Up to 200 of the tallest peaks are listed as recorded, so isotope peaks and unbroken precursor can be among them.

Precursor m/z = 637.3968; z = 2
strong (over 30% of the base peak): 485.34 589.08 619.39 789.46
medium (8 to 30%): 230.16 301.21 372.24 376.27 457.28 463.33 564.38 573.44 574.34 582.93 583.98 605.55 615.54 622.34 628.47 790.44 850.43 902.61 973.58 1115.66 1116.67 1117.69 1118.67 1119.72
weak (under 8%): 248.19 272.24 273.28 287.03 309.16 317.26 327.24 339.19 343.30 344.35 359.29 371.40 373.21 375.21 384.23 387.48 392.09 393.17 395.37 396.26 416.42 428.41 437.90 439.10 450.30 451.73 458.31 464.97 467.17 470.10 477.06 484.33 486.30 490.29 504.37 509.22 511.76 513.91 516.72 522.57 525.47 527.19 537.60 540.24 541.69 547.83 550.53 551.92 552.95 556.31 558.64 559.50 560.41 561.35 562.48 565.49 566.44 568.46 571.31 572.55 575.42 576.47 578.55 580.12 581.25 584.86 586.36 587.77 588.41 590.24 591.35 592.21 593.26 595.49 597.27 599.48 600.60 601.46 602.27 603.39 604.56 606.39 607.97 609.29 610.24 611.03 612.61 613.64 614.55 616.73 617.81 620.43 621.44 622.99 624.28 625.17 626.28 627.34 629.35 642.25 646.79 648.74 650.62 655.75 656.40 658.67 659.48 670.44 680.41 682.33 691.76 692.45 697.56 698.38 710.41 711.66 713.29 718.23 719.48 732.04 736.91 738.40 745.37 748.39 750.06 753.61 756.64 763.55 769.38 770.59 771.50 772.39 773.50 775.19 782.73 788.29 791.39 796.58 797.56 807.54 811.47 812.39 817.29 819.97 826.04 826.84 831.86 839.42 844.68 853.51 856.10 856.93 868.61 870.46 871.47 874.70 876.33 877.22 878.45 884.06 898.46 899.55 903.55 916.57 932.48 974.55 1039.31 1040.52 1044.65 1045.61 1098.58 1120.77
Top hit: [+229.1629]-AALPQTSK[+229.1629] (prob. 99%)
PTMs: a TMT 6/10/11-plex tag on the N-terminus and a TMT 6/10/11-plex tag on K8 | Molecular formula: C51[13C]8H102N12[15N]2O16 | Mass error: -1.3 ppm | Explained intensity: 34% | Bonds covered: 6 of 7 | Protein match: Proline rich 36 (Prr36, E9PV26) | Organism: Mus musculus | Observed mass: 1272.779 Da
Interpreted peaks:
273.28: a1
301.21: b1
344.35: a2
372.24: b2
373.21: b2 isotope
376.27: y1
457.28: a3
463.33: y2
485.34: b3
486.30: b3 isotope
564.38: y3
565.49: y3 isotope
628.47: precursor-H2O++
710.41: b5
771.50: y5-H2O
789.46: y5
790.44: y5 isotope
811.47: b6
898.46: b7
902.61: y6
903.55: y6 isotope
973.58: y7
974.55: y7 isotope

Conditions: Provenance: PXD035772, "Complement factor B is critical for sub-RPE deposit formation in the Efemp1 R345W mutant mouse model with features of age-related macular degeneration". Species: Mus musculus. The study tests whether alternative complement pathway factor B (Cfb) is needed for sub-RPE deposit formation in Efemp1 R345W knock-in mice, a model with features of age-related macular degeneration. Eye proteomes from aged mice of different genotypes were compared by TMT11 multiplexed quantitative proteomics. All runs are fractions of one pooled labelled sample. Peptides were produced with trypsin as the protease. The spectra come from Orbitrap Fusion Lumos, and fragmentation was by CID. Fragments were measured at unit resolution, so match them within 0.5 m/z.